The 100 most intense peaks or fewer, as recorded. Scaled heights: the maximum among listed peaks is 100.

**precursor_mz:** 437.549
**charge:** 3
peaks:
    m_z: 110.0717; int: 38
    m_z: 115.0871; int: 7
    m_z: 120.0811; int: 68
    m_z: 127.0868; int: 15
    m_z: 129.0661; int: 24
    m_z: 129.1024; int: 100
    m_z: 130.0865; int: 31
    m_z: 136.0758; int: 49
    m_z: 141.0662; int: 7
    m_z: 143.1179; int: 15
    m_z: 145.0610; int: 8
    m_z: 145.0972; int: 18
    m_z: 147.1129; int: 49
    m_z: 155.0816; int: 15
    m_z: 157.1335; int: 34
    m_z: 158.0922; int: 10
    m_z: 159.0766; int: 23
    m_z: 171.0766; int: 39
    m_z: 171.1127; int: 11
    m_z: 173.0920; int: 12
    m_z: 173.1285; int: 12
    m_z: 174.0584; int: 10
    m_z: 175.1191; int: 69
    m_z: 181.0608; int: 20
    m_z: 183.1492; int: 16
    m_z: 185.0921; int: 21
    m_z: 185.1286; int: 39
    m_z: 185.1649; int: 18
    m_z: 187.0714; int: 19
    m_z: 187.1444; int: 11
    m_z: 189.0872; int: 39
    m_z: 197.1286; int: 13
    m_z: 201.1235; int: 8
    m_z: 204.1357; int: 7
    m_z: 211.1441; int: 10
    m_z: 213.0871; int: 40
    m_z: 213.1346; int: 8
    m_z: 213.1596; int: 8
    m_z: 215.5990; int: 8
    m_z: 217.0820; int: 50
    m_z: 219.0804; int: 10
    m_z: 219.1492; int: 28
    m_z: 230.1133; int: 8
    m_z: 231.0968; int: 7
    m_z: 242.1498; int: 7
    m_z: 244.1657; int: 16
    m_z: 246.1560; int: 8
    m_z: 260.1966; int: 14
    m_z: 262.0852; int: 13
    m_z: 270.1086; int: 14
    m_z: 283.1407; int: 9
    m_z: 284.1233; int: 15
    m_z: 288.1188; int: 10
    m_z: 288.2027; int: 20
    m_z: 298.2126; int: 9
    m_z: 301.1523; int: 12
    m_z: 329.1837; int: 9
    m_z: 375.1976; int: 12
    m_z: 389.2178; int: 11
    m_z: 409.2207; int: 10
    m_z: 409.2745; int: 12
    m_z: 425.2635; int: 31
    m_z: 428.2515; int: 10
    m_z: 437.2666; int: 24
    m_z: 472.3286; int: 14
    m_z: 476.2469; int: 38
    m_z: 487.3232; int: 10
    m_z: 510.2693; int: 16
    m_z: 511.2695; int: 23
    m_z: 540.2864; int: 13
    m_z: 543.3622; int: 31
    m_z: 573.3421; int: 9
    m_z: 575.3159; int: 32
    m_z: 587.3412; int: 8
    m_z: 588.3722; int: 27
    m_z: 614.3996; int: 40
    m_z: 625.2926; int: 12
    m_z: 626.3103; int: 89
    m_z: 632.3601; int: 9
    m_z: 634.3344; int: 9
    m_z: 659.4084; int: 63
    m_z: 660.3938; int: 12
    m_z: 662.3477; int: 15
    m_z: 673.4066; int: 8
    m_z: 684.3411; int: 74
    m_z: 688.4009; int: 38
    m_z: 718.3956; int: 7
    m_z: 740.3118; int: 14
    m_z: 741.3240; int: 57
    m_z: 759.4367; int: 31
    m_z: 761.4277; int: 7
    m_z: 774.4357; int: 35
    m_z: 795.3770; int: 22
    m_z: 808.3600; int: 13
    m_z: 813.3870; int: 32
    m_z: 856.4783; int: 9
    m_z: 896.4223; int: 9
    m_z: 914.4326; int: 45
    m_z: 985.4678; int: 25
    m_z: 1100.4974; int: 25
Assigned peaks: {"175.1191": "y1 +R", "288.2027": "y2 +L", "425.2635": "y3 +H", "213.1346": "y3(2+)", "540.2864": "y4 +D", "684.3411": "y6 +GS", "813.3870": "y7 +Q[Deamidated]", "914.4326": "y8 +T", "985.4678": "y9 +A", "1100.4974": "y10 +D", "211.1441": "b2 +LP", "158.0922": "y1-NH3", "795.3770": "y7-H2O", "896.4223": "y8-H2O", "183.1492": "a2", "270.1086": "internal DAT-H2O", "284.1233": "internal PDA", "288.1188": "internal DAT", "110.0717": "immonium H"}
ID: LPDATQ[Deamidated]GSDHLR, almost certain, 99%
Molecular formula: C54H87N17O21
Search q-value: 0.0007
Source protein: L-ascorbate peroxidase (LOC100838967, I1GQU0)
Taxon: Brachypodium distachyon
Measured neutral mass: 1309.625 Da
Residues the ladder does not order: L1-P2, G7-S8

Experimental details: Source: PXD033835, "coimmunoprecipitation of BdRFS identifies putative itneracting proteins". Sample: Brachypodium distachyon. The sample: material: leaf; health: healthy; extract: co-immunoprecipitation eluate, in-gel trypsin digest. The digestion used trypsin. Spectra from Q Exactive HF. Note that fragments of known charge are reported as if singly charged.